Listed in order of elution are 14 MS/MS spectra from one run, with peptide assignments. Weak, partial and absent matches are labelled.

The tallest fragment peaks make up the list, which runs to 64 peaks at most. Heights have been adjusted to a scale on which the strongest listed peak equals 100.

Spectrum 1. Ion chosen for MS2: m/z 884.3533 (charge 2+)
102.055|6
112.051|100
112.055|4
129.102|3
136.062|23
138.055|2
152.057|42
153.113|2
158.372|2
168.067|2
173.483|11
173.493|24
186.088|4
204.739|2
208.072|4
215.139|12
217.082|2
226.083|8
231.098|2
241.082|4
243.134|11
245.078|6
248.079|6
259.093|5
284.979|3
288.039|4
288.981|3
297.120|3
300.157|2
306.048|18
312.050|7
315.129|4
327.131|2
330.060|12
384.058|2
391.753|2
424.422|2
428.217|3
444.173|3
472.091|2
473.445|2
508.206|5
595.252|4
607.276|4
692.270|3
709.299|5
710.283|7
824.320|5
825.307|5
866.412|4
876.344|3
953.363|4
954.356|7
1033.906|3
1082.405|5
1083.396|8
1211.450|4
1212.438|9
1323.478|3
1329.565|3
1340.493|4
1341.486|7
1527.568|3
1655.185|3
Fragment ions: 595.252 is y5 | 709.299 is y6 | 824.320 is y7 | 953.363 is y8 | 1082.405 is y9 | 1211.450 is y10 | 1340.493 is y11 | 243.134 is b2 | 300.157 is b3 | 428.217 is b4 | 1329.565 is b11 | 692.270 is y6-NH3 | 1323.478 is y11-NH3 | 215.139 is a2 | 102.055 is Imm-E | 1341.486 is y11+i
Candidates, best first:
1) LEGQEEEEDNRDSSM: 0.90
Chemical formula: C67H106N20O34S; Precursor mass error: +1.1 ppm; Bond coverage: 10 of 14; From protein: Chromogranin-A (CHGA, P10645); Location: 358-372

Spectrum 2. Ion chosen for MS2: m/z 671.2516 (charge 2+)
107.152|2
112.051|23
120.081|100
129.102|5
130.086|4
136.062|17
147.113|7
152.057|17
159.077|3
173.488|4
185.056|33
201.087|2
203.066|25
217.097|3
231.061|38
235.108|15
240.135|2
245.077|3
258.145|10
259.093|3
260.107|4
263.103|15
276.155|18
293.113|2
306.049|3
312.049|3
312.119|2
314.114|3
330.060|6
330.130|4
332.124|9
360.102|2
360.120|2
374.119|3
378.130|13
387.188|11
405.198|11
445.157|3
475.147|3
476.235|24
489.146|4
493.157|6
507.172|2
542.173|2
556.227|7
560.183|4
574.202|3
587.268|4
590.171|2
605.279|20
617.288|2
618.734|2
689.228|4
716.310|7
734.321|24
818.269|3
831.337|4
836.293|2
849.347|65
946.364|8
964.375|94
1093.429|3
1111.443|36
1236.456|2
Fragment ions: 147.113 is y1 | 276.155 is y2 | 405.198 is y3 | 476.235 is y4 | 605.279 is y5 | 734.321 is y6 | 849.347 is y7 | 964.375 is y8 | 1111.443 is y9 | 556.227 is y9²⁺ | 231.061 is b2 | 378.130 is b3 | 493.157 is b4 | 129.102 is y1-H2O | 130.086 is y1-NH3 | 258.145 is y2-H2O | 387.188 is y3-H2O | 587.268 is y5-H2O | 716.310 is y6-H2O | 831.337 is y7-H2O | 946.364 is y8-H2O | 1093.429 is y9-H2O | 360.120 is b3-H2O | 475.147 is b4-H2O | 590.171 is b5-H2O | 203.066 is a2 | 201.087 is int EA | 235.108 is int DF-CO | 245.077 is int DE | 259.093 is int EE | 263.103 is int DF | 312.119 is int EEA-H2O | 330.130 is int EEA | 360.102 is int DDE | 374.119 is int DEE | 445.157 is int DEEA | 489.146 is int DDEE | 507.172 is int FDDE | 120.081 is Imm-F
Candidates, best first:
1) DDFDDEEAEEK: 0.99
Chemical formula: C54H76N12O28; Precursor mass error: -0.4 ppm; Bond coverage: 9 of 10; From protein: Nucleophosmin (NPM1, P06748); Location: 179-189

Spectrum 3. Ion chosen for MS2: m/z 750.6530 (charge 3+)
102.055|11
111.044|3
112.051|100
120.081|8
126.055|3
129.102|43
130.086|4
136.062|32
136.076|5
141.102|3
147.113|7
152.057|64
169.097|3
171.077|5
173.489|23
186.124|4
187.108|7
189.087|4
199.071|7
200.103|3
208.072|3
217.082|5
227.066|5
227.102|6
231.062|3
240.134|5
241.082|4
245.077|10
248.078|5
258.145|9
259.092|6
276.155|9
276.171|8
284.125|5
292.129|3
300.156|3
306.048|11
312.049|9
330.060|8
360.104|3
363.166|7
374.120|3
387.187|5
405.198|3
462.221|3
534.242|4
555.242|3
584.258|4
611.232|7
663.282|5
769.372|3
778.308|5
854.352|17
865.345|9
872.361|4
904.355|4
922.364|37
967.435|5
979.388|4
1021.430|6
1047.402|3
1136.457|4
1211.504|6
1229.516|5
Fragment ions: 147.113 is y1 | 276.155 is y2 | 405.198 is y3 | 534.242 is y4 | 663.282 is y5 | 778.308 is y6 | 865.345 is y7 | 922.364 is y8 | 1021.430 is y9 | 1136.457 is y10 | 217.082 is b2 | 872.361 is b7 | 1229.516 is b10 | 129.102 is y1-H2O | 130.086 is y1-NH3 | 258.145 is y2-H2O | 387.187 is y3-H2O | 904.355 is y8-H2O | 199.071 is b2-H2O | 854.352 is b7-H2O | 967.435 is b8-H2O | 1211.504 is b10-H2O | 979.388 is b17-NH3²⁺ | 102.055 is a1 | 189.087 is a2 | 374.120 is int DEE | 584.258 is int PEIED
Candidates, best first:
1) ESEDK(cam)PEIEDVGSDEEEEK: 0.50
2) ESE(cam)DKPEIEDVGSDEEEEK: 0.05
3) ESED(cam)KPEIEDVGSDEEEEK: 0.05
4) ESEDKPE(cam)IEDVGSDEEEEK: 0.05
These differ only in where the modification sits.

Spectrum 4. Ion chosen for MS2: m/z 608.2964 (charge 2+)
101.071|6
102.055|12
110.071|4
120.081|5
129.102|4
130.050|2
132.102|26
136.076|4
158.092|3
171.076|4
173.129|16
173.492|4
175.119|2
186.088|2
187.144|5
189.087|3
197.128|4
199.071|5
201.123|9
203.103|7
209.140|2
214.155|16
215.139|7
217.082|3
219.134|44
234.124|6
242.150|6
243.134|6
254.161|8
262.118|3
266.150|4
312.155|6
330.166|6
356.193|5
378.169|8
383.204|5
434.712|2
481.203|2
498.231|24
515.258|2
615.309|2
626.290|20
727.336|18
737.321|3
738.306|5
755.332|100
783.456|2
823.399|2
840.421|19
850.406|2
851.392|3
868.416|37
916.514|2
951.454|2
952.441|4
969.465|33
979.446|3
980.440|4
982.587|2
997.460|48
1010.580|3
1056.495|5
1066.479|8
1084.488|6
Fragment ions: 132.102 is y1 | 219.134 is y2 | 254.161 is b2 | 383.204 is b3 | 498.231 is b4 | 626.290 is b5 | 755.332 is b6 | 378.169 is b6²⁺ | 868.416 is b7 | 434.712 is b7²⁺ | 997.460 is b8 | 1084.488 is b9 | 201.123 is y2-H2O | 330.166 is y3-H2O | 481.203 is b4-NH3 | 737.321 is b6-H2O | 738.306 is b6-NH3 | 850.406 is b7-H2O | 851.392 is b7-NH3 | 979.446 is b8-H2O | 980.440 is b8-NH3 | 1066.479 is b9-H2O | 727.336 is a6 | 840.421 is a7 | 969.465 is a8 | 1056.495 is a9 | 189.087 is int ES-CO | 199.071 is int ES-H2O | 215.139 is int EL-CO | 217.082 is int ES | 243.134 is int EL | 101.071 is Imm-Q | 102.055 is Imm-E
Candidates, best first:
1) RPEDQELESL: 0.99
Chemical formula: C50H82N14O21; Precursor mass error: +0.3 ppm; Bond coverage: 8 of 9; From protein: Chromogranin-A (CHGA, P10645); Location: 428-437

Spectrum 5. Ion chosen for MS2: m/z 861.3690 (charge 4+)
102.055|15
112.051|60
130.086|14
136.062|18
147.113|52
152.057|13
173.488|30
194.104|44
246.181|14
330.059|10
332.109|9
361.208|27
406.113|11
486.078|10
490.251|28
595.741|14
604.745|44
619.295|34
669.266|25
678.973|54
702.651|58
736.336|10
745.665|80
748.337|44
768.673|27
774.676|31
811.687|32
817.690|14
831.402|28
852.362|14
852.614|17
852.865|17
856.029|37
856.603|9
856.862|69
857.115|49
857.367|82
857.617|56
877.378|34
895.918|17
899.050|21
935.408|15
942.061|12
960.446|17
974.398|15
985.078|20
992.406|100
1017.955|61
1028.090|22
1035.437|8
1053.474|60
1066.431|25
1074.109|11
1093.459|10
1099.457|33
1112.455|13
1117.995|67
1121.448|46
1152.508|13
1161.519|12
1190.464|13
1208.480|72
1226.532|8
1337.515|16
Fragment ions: 147.113 is y1 | 246.181 is y2 | 361.208 is y3 | 490.251 is y4 | 619.295 is y5 | 748.337 is y6 | 877.378 is y7 | 992.406 is y8 | 1121.448 is y9 | 1208.480 is y10 | 604.745 is y10²⁺ | 1337.515 is y11 | 669.266 is y11²⁺ | 831.402 is b16²⁺ | 895.918 is b17²⁺ | 960.446 is b18²⁺ | 1017.955 is b19²⁺ | 678.973 is b19³⁺ | 1053.474 is b20²⁺ | 702.651 is b20³⁺ | 1117.995 is b21²⁺ | 745.665 is b21³⁺ | 1161.519 is b22²⁺ | 774.676 is b22³⁺ | 817.690 is b23³⁺ | 856.029 is b24³⁺ | 899.050 is b25³⁺ | 942.061 is b26³⁺ | 985.078 is b27³⁺ | 1028.090 is b28³⁺ | 1066.431 is b29³⁺ | 1099.457 is b30³⁺ | 130.086 is y1-NH3 | 974.398 is y8-H2O | 1190.464 is y10-H2O | 595.741 is y10-H2O²⁺ | 1152.508 is b22-H2O²⁺ | 856.862 is prec-H2O⁴⁺ | 857.115 is prec-NH3⁴⁺ | 332.109 is int SED | 102.055 is Imm-E | 857.367 is prec-NH3⁴⁺+i | 857.617 is prec-NH3⁴⁺+2i
Candidates, best first:
1) C(cys)GSGPVHISGQHLVAVEEDAESEDEEEEDVK: 0.75

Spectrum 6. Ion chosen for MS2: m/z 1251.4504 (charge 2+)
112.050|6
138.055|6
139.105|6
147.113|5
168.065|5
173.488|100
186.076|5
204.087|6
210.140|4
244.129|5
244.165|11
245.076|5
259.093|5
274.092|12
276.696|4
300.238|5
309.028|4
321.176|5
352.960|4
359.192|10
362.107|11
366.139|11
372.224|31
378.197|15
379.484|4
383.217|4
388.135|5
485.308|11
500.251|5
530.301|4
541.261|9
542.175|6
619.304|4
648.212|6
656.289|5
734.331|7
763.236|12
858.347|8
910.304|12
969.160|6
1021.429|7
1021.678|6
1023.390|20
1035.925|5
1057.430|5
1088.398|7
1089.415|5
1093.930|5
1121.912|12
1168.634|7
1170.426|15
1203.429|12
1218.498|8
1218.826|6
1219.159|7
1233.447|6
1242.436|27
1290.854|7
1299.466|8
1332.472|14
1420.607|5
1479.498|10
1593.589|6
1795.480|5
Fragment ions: 147.113 is y1 | 321.176 is y3 | 378.197 is y4 | 541.261 is y5 | 656.289 is y6 | 858.347 is y8 | 1088.398 is y10 | 1203.429 is y11 | 1332.472 is y12 | 1479.498 is y13 | 1121.912 is y20²⁺ | 648.212 is b6 | 763.236 is b7 | 910.304 is b8 | 1023.390 is b9 | 1170.426 is b10 | 1299.466 is b11 | 1242.436 is prec-H2O²⁺
Candidates, best first:
1) (cam)-DSGSDEDFLM(ox)EDDDDSDYGSSK: 0.70

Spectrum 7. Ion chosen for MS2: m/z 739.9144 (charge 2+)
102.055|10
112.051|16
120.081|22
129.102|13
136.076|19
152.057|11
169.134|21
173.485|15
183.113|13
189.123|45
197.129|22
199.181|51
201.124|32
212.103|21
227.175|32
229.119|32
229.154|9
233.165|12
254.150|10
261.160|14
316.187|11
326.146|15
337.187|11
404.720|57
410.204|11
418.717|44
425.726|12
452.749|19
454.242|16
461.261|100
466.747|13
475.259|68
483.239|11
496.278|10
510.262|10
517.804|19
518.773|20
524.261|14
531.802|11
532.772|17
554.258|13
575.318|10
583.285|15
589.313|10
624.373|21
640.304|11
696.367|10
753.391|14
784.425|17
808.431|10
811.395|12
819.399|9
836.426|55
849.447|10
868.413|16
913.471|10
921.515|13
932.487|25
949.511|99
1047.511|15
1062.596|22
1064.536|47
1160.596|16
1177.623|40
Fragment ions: 189.123 is y2 | 229.119 is b2 | 554.258 is b5 | 811.395 is b7 | 868.413 is b8 | 483.239 is b9²⁺ | 1064.536 is b10 | 532.772 is b10²⁺ | 1177.623 is b11 | 589.313 is b11²⁺ | 1047.511 is b10-NH3 | 524.261 is b10-NH3²⁺ | 1160.596 is b11-NH3 | 201.124 is a2 | 254.150 is int GPV | 326.146 is int PNN | 454.242 is int PNNK | 583.285 is int PNNKE | 640.304 is int PNNKEG | 102.055 is Imm-E
Candidates, best first:
1) LDPNNKEGPVLILG: 0.99
Chemical formula: C66H111N17O21; Precursor mass error: +0.1 ppm; Bond coverage: 8 of 13; From protein: Peptidyl-glycine alpha-amidating monooxygenase (PAM, P19021); Location: 605-618

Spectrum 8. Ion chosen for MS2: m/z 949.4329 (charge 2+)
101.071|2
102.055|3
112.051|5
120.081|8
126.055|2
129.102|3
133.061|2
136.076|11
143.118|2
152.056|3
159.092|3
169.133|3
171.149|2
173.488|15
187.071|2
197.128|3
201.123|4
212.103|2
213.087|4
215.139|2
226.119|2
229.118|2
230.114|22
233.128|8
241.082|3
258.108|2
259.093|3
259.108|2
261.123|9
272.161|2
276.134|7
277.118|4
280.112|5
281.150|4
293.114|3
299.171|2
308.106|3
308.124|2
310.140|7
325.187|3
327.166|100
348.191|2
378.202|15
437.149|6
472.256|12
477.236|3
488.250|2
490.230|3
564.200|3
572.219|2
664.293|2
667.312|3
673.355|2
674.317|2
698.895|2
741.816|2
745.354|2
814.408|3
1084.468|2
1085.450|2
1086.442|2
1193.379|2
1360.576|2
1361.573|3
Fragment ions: 133.061 is y1 | 230.114 is y2 | 327.166 is y3 | 490.230 is y4 | 814.408 is y7 | 187.071 is b2 | 664.293 is b7 | 1084.468 is b11 | 212.103 is y2-H2O | 213.087 is y2-NH3 | 310.140 is y3-NH3 | 233.128 is int YP-CO | 261.123 is int YP | 308.124 is int SGY | 325.187 is int PNL | 472.256 is int FPNL | 488.250 is int PNLY | 102.055 is Imm-E | 120.081 is Imm-F | 136.076 is Imm-Y
Candidates, best first:
1) GESGYVASEGFPNLYPPN: 0.90
Chemical formula: C86H120N20O29; Precursor mass error: -0.9 ppm; Bond coverage: 7 of 17; From protein: Procollagen C-endopeptidase enhancer 1 (PCOLCE, Q15113); Location: 43-60

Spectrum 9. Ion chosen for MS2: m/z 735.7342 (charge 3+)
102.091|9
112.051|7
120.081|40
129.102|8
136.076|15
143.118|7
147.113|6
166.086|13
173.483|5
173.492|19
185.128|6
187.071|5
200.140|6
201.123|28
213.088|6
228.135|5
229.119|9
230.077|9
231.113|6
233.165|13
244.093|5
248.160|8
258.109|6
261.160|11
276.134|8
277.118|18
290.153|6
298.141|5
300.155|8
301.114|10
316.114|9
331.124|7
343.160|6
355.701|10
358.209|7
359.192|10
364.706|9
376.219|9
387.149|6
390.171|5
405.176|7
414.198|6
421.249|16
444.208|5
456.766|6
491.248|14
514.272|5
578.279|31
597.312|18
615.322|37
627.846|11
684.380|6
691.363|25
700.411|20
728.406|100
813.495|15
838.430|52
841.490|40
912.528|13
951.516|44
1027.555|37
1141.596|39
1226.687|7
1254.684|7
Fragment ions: 147.113 is y1 | 248.160 is y2 | 376.219 is y3 | 491.248 is y4 | 578.279 is y5 | 691.363 is y6 | 838.430 is y7 | 951.516 is y8 | 514.272 is b4 | 615.322 is b5 | 728.406 is b6 | 364.706 is b6²⁺ | 841.490 is b7 | 421.249 is b7²⁺ | 912.528 is b8 | 456.766 is b8²⁺ | 1027.555 is b9 | 1141.596 is b10 | 1254.684 is b11 | 627.846 is b11²⁺ | 684.380 is b12²⁺ | 129.102 is y1-H2O | 358.209 is y3-H2O | 359.192 is y3-NH3 | 597.312 is b5-H2O | 355.701 is b6-H2O²⁺ | 700.411 is a6 | 813.495 is a7 | 1226.687 is a11 | 185.128 is int IA | 187.071 is int AD | 200.140 is int NI-CO | 201.123 is int LS | 228.135 is int NI | 230.077 is int DN | 233.165 is int IF-CO | 244.093 is int DQ | 261.160 is int IF | 300.155 is int IAD | 301.114 is int ADN | 331.124 is int SDQ | 343.160 is int DNI | 414.198 is int IADN | 444.208 is int LSDQ | 120.081 is Imm-F
Candidates, best first:
1) (cam)-RQATTIIADNIIFLSDQTK: 0.45

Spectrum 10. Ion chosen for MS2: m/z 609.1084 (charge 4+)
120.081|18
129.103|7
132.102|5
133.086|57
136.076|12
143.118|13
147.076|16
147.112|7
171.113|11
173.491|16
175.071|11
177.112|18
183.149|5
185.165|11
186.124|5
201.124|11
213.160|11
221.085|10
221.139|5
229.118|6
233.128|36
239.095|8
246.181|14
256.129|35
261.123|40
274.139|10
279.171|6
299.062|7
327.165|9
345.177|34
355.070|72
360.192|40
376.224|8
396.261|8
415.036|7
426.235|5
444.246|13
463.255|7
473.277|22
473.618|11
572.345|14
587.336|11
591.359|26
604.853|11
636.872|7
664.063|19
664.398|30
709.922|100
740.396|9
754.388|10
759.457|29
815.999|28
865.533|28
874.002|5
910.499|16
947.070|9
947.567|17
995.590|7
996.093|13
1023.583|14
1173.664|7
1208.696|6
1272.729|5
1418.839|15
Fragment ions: 147.112 is y1 | 246.181 is y2 | 740.396 is y6 | 910.499 is y8 | 1023.583 is y9 | 1208.696 is y10 | 604.853 is y10²⁺ | 1418.839 is y12 | 709.922 is y12²⁺ | 473.618 is y12³⁺ | 759.457 is y13²⁺ | 815.999 is y14²⁺ | 865.533 is y15²⁺ | 947.070 is y16²⁺ | 995.590 is y17²⁺ | 664.063 is y17³⁺ | 175.071 is b2 | 274.139 is b3 | 345.177 is b4 | 444.246 is b5 | 129.103 is y1-H2O | 256.129 is b3-H2O | 327.165 is b4-H2O | 426.235 is b5-H2O | 147.076 is a2 | 143.118 is int VA-CO | 171.113 is int VA | 185.165 is int VI-CO | 201.124 is int EV-CO | 213.160 is int VI | 229.118 is int EV | 233.128 is int PY-CO | 261.123 is int PY | 360.192 is int VPY | 376.224 is int YVI | 396.261 is int PLK(cam) | 473.277 is int PYVI | 572.345 is int PYVIV | 136.076 is Imm-Y | 664.398 is y17³⁺+i | 947.567 is y16²⁺+i | 996.093 is y17²⁺+i
Candidates, best first:
1) SSVAVPYVIVPLK(cam)IGLHEVEVK: 0.90
Chemical formula: C114H189N27O31; Precursor mass error: +0.1 ppm; Bond coverage: 15 of 21; From protein: Complement C3 (C3, Q2UVX4); Location: 891-912

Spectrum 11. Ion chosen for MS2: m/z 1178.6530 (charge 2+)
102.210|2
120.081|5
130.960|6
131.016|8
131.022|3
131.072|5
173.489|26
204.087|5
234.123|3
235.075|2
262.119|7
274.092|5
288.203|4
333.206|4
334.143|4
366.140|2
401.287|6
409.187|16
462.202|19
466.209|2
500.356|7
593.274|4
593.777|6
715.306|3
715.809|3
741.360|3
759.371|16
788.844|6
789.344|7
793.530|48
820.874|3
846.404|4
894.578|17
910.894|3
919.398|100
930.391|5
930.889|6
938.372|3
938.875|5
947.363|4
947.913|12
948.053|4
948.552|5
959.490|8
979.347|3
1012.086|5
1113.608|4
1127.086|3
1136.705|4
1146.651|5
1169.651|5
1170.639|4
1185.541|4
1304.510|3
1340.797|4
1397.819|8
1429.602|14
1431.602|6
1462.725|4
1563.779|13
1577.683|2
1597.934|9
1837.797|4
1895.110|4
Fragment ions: 288.203 is y2 | 401.287 is y3 | 500.356 is y4 | 793.530 is y7 | 894.578 is y8 | 1136.705 is y10 | 1340.797 is y12 | 1397.819 is y13 | 1597.934 is y15 | 1895.110 is y18 | 948.053 is y18²⁺ | 1012.086 is y19²⁺ | 235.075 is b2 | 334.143 is b3 | 462.202 is b4 | 759.371 is b7 | 846.404 is b8 | 959.490 is b9 | 1462.725 is b14 | 1563.779 is b15 | 741.360 is b7-H2O | 1146.651 is prec-CH4SO²⁺ | 1169.651 is prec-H2O²⁺ | 262.119 is int GGF | 120.081 is Imm-F | 948.552 is y18²⁺+i
Candidates, best first:
1) M(ox)SVQPTVSLGGFEITPPVVLRL: 0.99
Chemical formula: C107H178N26O31S; Precursor mass error: +1.8 ppm; Bond coverage: 13 of 21; From protein: Nucleophosmin (NPM1, P06748); Location: 81-102

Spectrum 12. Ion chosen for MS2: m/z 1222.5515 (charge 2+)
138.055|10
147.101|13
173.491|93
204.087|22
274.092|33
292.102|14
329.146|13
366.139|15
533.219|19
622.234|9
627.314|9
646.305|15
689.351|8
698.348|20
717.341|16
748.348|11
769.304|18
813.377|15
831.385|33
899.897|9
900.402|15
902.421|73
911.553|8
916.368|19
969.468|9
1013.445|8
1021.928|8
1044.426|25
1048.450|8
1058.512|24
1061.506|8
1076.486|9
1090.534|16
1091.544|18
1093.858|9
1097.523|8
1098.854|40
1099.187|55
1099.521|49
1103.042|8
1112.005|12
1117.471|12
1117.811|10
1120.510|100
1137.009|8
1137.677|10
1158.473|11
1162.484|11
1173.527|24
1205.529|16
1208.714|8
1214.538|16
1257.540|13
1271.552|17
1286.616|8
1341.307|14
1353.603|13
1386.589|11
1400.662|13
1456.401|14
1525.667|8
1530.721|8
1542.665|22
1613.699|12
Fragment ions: 533.219 is y5 | 646.305 is y6 | 717.341 is y7 | 831.385 is y8 | 902.421 is y9 | 1058.512 is y11 | 1173.527 is y12 | 1286.616 is y13 | 1400.662 is y14 | 622.234 is b5 | 769.304 is b6 | 916.368 is b7 | 1044.426 is b8 | 1158.473 is b9 | 1271.552 is b10 | 1386.589 is b11 | 1542.665 is b13 | 1613.699 is b14 | 813.377 is y8-H2O | 1525.667 is b13-NH3 | 329.146 is int DNV
Candidates, best first:
1) IYDDDFFQNLDGVANALDNVDA: 0.99
Chemical formula: C107H154N26O40; Precursor mass error: +2.8 ppm; Bond coverage: 12 of 21; From protein: Ubiquitin-like modifier-activating enzyme 1 (UBA1, P22314); Location: 559-580

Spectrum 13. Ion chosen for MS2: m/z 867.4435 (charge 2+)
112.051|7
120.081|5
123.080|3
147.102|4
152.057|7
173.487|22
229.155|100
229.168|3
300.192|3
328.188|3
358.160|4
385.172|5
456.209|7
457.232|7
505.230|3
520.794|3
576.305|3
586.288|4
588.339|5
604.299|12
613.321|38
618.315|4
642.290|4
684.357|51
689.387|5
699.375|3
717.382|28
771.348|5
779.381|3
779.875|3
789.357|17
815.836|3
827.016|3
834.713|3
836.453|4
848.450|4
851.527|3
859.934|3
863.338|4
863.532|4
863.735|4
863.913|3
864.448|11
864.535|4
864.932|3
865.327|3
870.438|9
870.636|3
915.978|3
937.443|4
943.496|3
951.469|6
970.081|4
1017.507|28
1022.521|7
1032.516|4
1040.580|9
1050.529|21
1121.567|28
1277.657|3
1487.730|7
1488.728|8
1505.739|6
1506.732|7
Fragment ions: 229.155 is y2 | 300.192 is y3 | 613.321 is y6 | 684.357 is y7 | 870.438 is y8 | 1017.507 is y9 | 1277.657 is y11 | 358.160 is b3 | 457.232 is b4 | 604.299 is b5 | 717.382 is b6 | 864.448 is b7 | 1050.529 is b8 | 1121.567 is b9 | 1505.739 is b13 | 586.288 is b5-H2O | 699.375 is b6-H2O | 1032.516 is b8-H2O | 1487.730 is b13-H2O | 576.305 is a5 | 689.387 is a6 | 836.453 is a7 | 328.188 is int DLV | 385.172 is int APES | 120.081 is Imm-F | 1488.728 is b13-H2O+i | 1506.732 is b13+i
Candidates, best first:
1) EDLVFIFWAPESAPL: 0.99
Chemical formula: C85H120N16O23; Precursor mass error: +0.7 ppm; Bond coverage: 9 of 14

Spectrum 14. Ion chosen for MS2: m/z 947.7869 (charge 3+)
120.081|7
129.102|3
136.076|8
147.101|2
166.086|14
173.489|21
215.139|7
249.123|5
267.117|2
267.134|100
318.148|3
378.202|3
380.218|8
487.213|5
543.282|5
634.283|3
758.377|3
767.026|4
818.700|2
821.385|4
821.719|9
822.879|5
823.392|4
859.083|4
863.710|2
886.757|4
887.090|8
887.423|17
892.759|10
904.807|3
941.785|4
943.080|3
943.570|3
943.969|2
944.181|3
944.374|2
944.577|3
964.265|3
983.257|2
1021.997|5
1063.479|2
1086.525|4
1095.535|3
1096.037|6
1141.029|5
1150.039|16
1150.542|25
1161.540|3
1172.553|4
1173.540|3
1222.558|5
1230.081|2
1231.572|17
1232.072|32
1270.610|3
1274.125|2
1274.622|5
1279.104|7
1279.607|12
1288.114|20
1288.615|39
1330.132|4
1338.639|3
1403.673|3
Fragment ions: 166.086 is y1 | 267.134 is y2 | 380.218 is y3 | 543.282 is y4 | 487.213 is b5 | 634.283 is b6 | 1161.540 is b11 | 1403.673 is b13 | 1150.039 is b21²⁺ | 1231.572 is b22²⁺ | 1288.114 is b23²⁺ | 1338.639 is b24²⁺ | 249.123 is y2-H2O | 1095.535 is y19-H2O²⁺ | 1141.029 is b21-H2O²⁺ | 1222.558 is b22-H2O²⁺ | 1279.104 is b23-H2O²⁺ | 1279.607 is b23-NH3²⁺ | 1330.132 is b24-NH3²⁺ | 129.102 is a2 | 941.785 is prec-H2O³⁺ | 215.139 is int IT | 378.202 is int YIT | 120.081 is Imm-F | 136.076 is Imm-Y | 1096.037 is y19-H2O²⁺+i | 1150.542 is b21²⁺+i | 1232.072 is b22²⁺+i | 1288.615 is b23²⁺+i
Candidates, best first:
1) GVDNTFADELVELSTALEHQEYITF: 0.90
Chemical formula: C127H189N29O45; Precursor mass error: -0.1 ppm; Bond coverage: 8 of 24; From protein: Complement component 1 Q subcomponent-binding protein, mitochondrial (C1QBP, Q07021); Location: 247-271

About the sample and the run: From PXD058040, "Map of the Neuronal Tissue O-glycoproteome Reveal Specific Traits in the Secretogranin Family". This one is from Homo sapiens. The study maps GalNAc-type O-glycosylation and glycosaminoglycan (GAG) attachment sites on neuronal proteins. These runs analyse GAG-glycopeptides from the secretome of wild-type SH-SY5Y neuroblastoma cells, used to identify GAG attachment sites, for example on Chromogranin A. Conditions of this sample: strain: SH-SY5Y; material: conditioned culture medium (secretome); genotype: wild type; medium: serum-free RPMI. The proteins underwent trypsin digestion. MS instrument: Orbitrap Fusion | fragmentation: HCD.